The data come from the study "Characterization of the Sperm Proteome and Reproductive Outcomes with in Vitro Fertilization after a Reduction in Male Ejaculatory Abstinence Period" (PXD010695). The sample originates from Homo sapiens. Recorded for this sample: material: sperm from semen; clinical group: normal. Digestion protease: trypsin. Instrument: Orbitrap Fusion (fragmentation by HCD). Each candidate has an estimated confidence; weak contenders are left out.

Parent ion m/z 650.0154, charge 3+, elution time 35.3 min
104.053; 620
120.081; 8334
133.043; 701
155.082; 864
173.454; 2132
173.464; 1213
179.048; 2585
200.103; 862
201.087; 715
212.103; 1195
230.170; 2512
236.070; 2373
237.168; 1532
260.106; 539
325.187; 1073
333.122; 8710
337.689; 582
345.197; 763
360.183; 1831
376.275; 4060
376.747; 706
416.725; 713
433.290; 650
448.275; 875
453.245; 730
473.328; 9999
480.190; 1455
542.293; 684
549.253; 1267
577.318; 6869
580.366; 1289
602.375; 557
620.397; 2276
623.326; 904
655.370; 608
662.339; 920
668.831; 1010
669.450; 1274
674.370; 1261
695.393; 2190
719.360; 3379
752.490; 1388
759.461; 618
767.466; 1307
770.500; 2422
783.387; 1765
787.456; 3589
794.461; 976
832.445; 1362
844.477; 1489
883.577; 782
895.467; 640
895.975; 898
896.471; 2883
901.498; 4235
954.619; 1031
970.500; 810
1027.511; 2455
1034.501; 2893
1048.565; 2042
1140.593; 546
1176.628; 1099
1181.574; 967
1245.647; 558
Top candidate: (+229.16)-N(+0.98)GM(+15.99)IGLSDFFFPK(+229.16)
Reliability: 99%
PTMs: a TMT 6/10/11-plex tag on the N-terminus, deamidation on N1, oxidation on M3 and a TMT 6/10/11-plex tag on K13
Theoretical neutral mass: 1947.0218 Da
Share of listed intensity explained: 36%
Cleavages seen: 10 of 12
Species: Homo sapiens
Interpreted peaks:
376.275	y1 +K(+229.16)
473.328	y2 +P
237.168	y2^2
620.397	y3 +F
767.466	y4 +F
345.197	b1 +(+229.16)-N(+0.98)
549.253	b3 +GM(+15.99)
662.339	b4 +I
719.360	b5 +G
832.445	b6 +L
1034.501	b8 +SD
1181.574	b9 +F
970.500	b8-CH4SO
104.053	imm M
120.081	imm F
230.170	tag ion